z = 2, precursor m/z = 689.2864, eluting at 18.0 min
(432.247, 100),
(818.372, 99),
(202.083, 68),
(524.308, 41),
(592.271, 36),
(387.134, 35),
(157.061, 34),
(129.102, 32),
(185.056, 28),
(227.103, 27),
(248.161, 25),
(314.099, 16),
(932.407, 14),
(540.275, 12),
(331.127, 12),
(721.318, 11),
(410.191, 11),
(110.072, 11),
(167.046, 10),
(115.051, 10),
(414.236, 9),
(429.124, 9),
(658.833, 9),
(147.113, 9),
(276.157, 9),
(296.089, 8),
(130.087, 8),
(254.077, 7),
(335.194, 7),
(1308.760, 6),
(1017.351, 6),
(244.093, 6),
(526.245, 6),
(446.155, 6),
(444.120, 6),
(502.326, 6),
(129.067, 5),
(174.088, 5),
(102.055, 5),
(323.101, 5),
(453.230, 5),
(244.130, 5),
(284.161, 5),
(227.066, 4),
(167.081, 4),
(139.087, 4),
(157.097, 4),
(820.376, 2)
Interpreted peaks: 432.247 [y4], 818.372 [y7], 202.083 [b2], 592.271 [y5], 387.134 [int(PEC[+57.0215])], 129.102 [y1-H2O], 185.056 [b2-NH3], 227.103 [int(PE)], 248.161 [y2], 314.099 [b3-NH3], 932.407 [y8], 331.127 [b3], 721.318 [y6], 414.236 [y4-H2O], 429.124 [b4-NH3], 147.113 [y1], 130.087 [y1-NH3], 335.194 [y3], 244.093 [int(NE)], 446.155 [b4], 174.088 [a2], 102.055 [imm(E)]
Putative peptide: SNEDNPEC[+57.0215]PSTK [very high]
Mods: carbamidomethylation on C8; Elemental formula: C53H84N16O25S; Calculated monoisotopic mass: 1376.5514 Da; Bond coverage: 10 of 11; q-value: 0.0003; Protein: Peptidase T (HMPREF9195_00208, A0AA87NU30); Protein positions: 17-28; Precursor neutral mass: 1376.558 Da; Order not shown by the fragments: S1-N2

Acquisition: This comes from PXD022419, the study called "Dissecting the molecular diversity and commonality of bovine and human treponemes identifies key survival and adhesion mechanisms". Conditions of this sample: organism: Treponema sp. T19; material: cell pellet. The peptides come from proteins digested with trypsin. Spectrometer: Q Exactive.